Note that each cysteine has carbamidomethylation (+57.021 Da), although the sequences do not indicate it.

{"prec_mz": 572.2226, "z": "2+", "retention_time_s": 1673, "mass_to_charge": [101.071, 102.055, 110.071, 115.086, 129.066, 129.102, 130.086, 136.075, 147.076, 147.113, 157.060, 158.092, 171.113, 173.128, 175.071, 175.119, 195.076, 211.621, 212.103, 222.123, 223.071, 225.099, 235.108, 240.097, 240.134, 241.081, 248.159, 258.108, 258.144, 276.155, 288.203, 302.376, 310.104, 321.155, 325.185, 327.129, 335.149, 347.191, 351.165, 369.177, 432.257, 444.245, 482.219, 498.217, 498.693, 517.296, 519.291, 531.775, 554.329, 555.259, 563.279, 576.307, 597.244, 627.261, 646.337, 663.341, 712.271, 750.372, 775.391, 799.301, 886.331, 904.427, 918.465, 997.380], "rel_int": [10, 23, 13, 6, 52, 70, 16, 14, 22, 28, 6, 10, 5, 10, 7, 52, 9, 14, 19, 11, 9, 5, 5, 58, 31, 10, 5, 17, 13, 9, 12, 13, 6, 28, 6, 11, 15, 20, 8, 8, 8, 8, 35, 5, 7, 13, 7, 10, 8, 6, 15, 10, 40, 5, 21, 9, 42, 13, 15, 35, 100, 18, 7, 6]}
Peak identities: 101.071 is immonium Q, 102.055 is a1, 147.076 is int SS-CO, 157.060 is int SS-H2O, 158.092 is y1-NH3, 175.071 is int SS, 175.119 is y1, 240.097 is b2-H2O, 241.081 is b2-NH3, 258.108 is b2, 327.129 is b3-H2O, 335.149 is y2, 482.219 is y3, 498.693 is y8-H2O²⁺, 597.244 is y4, 712.271 is y5, 799.301 is y6, 886.331 is y7
Candidate peptides:
1. EQSSDDFCR	very high
Modifications: only the fixed ones; Formula: C44H66N14O20S; Precursor error: +0.7 ppm; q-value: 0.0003; Precursor neutral mass: 1142.431 Da

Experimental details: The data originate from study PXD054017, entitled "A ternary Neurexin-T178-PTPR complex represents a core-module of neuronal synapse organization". The study's record names Mus musculus and Rattus norvegicus. Recorded for this sample: material: brain membrane fraction; treatment: none (input membranes); method: Q Exactive HF-X, HCD top25. The proteins were cleaved with trypsin. How were the ions fragmented? By HCD.